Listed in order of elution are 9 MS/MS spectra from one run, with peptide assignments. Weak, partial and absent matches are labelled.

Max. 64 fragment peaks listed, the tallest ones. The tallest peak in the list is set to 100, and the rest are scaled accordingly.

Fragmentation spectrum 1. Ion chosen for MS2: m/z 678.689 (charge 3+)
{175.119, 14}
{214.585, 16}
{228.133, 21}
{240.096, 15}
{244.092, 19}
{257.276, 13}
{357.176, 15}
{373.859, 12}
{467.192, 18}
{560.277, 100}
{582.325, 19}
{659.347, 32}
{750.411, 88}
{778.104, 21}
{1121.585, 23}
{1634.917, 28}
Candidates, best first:
1. VQEIDQSIENKPAPPSGPK, 90%
Peak annotations: [(228.133, "b2"), (357.176, "b3"), (582.325, "y6"), (750.411, "y8"), (1121.585, "y11")]

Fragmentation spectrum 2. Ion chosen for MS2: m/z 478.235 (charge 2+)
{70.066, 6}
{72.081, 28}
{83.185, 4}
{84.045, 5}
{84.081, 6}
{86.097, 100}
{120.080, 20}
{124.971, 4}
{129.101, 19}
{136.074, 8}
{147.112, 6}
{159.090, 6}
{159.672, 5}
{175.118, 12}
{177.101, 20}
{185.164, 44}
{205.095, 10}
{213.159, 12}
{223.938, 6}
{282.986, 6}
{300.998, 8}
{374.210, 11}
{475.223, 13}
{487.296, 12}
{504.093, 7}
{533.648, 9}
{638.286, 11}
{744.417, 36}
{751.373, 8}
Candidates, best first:
1. GFLYANDR, 80%
Peak annotations: [(86.097, "imm L/I"), (120.080, "imm F"), (136.074, "imm Y"), (175.118, "y1"), (177.101, "a2"), (205.095, "b2"), (475.223, "y4"), (638.286, "y5"), (751.373, "y6")]

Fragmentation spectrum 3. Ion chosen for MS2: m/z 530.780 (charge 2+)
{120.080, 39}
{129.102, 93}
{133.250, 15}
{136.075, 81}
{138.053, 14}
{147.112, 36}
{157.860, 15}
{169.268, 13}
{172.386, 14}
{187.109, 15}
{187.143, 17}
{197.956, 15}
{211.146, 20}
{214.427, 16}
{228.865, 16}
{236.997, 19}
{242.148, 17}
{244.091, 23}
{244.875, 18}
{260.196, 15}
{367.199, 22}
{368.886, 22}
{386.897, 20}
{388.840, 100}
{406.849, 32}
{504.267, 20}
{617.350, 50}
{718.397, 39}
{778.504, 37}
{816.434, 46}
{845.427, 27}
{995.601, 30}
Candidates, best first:
1. ENVTLEDIK, 95%
Peak annotations: [(129.102, "y1-H2O"), (147.112, "y1"), (244.091, "b2"), (260.196, "y2"), (504.267, "y4"), (617.350, "y5"), (718.397, "y6")]

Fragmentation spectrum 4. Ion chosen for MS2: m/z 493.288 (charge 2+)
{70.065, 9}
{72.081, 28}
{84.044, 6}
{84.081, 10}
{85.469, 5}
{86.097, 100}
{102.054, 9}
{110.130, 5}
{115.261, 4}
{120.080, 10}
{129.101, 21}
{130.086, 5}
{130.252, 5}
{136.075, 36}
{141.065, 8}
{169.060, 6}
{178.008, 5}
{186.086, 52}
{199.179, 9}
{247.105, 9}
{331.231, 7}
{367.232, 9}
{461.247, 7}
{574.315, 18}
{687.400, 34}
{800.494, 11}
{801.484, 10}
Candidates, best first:
1. ANIINEALK, 90%
Peak annotations: [(84.044, "imm E-H2O"), (84.081, "imm K-NH3"), (86.097, "imm L/I"), (102.054, "imm E"), (129.101, "y1-H2O"), (130.086, "y1-NH3"), (169.060, "b2-NH3"), (186.086, "b2"), (331.231, "y3"), (574.315, "y5"), (687.400, "y6"), (800.494, "y7")]

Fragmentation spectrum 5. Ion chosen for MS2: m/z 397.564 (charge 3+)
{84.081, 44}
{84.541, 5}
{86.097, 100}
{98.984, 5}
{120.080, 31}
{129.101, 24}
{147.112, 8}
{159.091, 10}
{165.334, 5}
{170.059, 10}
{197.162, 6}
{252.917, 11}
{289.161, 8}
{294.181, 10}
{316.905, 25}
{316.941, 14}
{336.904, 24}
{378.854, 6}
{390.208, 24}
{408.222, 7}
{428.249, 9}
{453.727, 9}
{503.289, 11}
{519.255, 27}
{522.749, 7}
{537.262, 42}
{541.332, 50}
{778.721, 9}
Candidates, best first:
1. KLEGLIENFK, 98%
Peak annotations: [(84.081, "imm K-NH3"), (86.097, "imm L/I"), (120.080, "imm F"), (129.101, "y1-H2O"), (147.112, "y1"), (294.181, "y2"), (408.222, "y3"), (428.249, "b4"), (519.255, "y4-H2O"), (537.262, "y4"), (541.332, "b5")]

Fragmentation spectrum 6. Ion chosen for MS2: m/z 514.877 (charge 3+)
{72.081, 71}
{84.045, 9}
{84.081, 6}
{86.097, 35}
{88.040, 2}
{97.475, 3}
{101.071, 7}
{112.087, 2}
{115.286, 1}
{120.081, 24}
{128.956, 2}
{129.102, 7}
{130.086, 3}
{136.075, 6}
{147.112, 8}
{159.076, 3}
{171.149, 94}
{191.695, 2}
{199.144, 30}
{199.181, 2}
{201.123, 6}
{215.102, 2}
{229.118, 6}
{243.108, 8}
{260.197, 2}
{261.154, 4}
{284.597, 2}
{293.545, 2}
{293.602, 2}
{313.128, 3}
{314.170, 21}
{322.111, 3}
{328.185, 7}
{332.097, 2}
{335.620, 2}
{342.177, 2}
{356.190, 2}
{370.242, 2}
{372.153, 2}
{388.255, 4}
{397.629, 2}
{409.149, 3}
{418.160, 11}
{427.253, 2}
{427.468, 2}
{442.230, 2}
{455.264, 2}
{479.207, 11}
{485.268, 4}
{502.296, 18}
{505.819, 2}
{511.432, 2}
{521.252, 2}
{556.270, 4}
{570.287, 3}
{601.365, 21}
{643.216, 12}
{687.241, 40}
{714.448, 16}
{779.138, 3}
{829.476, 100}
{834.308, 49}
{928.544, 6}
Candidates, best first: no peptide assigned

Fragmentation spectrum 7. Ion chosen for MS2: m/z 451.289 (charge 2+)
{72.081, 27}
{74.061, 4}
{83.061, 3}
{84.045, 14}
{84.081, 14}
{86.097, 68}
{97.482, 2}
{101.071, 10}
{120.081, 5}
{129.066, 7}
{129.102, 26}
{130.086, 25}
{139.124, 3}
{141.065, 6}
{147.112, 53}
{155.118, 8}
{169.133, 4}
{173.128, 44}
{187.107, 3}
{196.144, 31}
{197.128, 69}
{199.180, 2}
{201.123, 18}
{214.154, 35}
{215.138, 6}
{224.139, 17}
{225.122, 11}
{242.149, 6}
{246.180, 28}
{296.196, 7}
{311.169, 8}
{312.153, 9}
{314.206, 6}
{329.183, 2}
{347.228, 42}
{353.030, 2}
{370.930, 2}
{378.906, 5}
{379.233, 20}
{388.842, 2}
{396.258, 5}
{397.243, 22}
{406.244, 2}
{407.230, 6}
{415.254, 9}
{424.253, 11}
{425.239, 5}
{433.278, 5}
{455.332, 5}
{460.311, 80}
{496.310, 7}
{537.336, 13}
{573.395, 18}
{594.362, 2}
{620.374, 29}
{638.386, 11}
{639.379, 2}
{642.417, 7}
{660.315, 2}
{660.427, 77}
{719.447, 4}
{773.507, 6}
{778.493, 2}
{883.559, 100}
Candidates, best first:
1. QLSILTVK, 99%
Peak annotations: [(72.081, "imm V"), (74.061, "imm T"), (84.045, "imm Q-NH3"), (84.081, "imm K-NH3"), (86.097, "imm L/I"), (101.071, "a1"), (129.102, "y1-H2O"), (130.086, "y1-NH3"), (147.112, "y1"), (173.128, "int(LS-CO)"), (197.128, "int(LT-H2O)"), (201.123, "int(LS)"), (214.154, "a2"), (215.138, "int(LT)"), (224.139, "b2-H2O"), (225.122, "b2-NH3"), (242.149, "b2"), (246.180, "y2"), (296.196, "int(LSI-H2O)"), (311.169, "b3-H2O"), (312.153, "b3-NH3"), (314.206, "int(LSI)"), (329.183, "b3"), (347.228, "y3"), (415.254, "int(SILT)"), (424.253, "b4-H2O"), (425.239, "b4-NH3"), (460.311, "y4"), (537.336, "b5-H2O"), (573.395, "y5"), (638.386, "b6-H2O"), (642.417, "y6-H2O"), (660.427, "y6"), (773.507, "y7")]

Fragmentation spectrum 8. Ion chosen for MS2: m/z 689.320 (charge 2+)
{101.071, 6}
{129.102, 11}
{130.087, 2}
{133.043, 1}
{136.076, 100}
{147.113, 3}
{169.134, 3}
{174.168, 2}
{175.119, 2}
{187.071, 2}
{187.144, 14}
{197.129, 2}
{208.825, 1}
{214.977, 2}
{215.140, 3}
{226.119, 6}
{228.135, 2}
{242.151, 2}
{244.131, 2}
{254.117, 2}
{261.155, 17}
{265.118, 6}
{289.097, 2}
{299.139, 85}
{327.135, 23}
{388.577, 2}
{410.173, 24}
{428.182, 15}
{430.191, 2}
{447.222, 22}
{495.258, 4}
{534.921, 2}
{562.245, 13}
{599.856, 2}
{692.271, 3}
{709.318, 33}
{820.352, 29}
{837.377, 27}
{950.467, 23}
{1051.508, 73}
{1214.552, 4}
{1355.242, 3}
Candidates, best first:
1. YYTIQFDGENK, 80%
2. YYTIQFDNDAK, 20%
The evidence is split between these peptides.
Peak annotations, assuming the first: [(101.071, "imm Q"), (129.102, "y1-H2O"), (130.087, "y1-NH3"), (136.076, "imm Y"), (147.113, "y1"), (187.071, "int(GE)"), (187.144, "int(TI-CO)"), (197.129, "int(TI-H2O)"), (215.140, "int(TI)"), (242.151, "int(IQ)"), (244.131, "y2-NH3"), (261.155, "y2"), (265.118, "int(YT)"), (299.139, "a2"), (327.135, "b2"), (410.173, "b3-H2O"), (428.182, "b3"), (430.191, "y4-NH3"), (447.222, "y4"), (562.245, "y5"), (709.318, "y6"), (820.352, "y7-NH3"), (837.377, "y7"), (950.467, "y8"), (1051.508, "y9")]

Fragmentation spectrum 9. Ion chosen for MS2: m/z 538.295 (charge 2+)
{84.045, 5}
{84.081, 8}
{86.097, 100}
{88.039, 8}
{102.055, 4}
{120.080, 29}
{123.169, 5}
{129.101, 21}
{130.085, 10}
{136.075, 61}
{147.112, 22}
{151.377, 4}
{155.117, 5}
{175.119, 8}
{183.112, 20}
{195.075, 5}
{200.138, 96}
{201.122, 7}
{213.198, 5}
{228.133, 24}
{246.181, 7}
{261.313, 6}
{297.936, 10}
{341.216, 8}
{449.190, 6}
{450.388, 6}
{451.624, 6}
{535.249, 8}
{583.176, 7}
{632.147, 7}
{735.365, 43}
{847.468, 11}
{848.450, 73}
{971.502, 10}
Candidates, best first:
1. NLLSLC(+57.02)EVK, 85%
Peak annotations: [(84.045, "imm E-H2O"), (84.081, "imm K-NH3"), (86.097, "imm L/I"), (102.055, "imm E"), (129.101, "y1-H2O"), (130.085, "y1-NH3"), (147.112, "y1"), (183.112, "int(LS-H2O)"), (200.138, "a2"), (201.122, "int(LS)"), (228.133, "b2"), (246.181, "y2"), (341.216, "b3"), (535.249, "y4"), (735.365, "y6"), (848.450, "y7")]

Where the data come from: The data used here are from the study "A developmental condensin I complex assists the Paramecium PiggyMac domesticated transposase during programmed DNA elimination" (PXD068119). Species sampled: Paramecium tetraurelia. Digestion of the proteins employed trypsin. Data were collected on timsTOF Pro 2.